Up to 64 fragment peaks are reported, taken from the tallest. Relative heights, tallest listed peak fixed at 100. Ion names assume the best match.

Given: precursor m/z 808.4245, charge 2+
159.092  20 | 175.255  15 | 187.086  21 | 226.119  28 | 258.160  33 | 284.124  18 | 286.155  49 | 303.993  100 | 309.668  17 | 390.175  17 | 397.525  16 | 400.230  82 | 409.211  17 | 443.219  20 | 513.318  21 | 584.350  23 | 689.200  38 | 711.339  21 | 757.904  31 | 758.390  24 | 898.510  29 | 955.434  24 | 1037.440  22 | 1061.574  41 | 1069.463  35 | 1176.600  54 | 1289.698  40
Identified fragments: {"y3 +PQR": 400.230, "y4 +L": 513.318, "y5 +A": 584.350, "y8 +NSL": 898.510, "y9 +Y": 1061.574, "y10 +D": 1176.600, "y13++ +PQL": 757.904, "PQ internal": 226.119}
Matches: {"TPQLDYNSLALPQR": "99%"}
PTMs: none | Molecular formula: C71H114N20O23 | Monoisotopic mass: 1614.8366 Da | From protein: EGF domain-specific O-linked N-acetylglucosamine transferase (eogt, A0A8M2B2Q0) | Location: 24-37

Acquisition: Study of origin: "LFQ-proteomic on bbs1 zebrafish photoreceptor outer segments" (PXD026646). Source species: Danio rerio. Sample details: material: photoreceptor outer segments (retina); genotype: bbs1 knockout; time: adult, 5 months; extract: sucrose gradient enriched outer segments. enzyme=trypsin. The mass spectrometer used was Q Exactive HF, with HCD as the fragmentation method.